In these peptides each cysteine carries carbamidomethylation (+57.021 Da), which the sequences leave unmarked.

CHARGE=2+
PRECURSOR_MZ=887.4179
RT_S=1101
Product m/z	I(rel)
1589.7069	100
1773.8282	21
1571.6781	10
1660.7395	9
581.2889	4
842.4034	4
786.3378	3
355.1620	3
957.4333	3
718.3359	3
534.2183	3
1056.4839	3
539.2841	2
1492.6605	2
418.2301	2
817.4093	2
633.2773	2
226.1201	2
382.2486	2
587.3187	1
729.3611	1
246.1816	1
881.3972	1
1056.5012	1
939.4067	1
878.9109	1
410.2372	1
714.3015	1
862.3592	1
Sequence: no reliable match

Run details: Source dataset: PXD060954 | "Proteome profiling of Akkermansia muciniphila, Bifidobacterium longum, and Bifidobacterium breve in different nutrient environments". The specimen is from Akkermansia muciniphila ATCC BAA-835. Experimental condition: strain: ATCC BAA-835; treatment: monoculture; medium: BHI base medium; material: cell pellet; time: 24 h. The protein sample was treated with trypsin for digestion. Spectra were acquired on timsTOF Pro.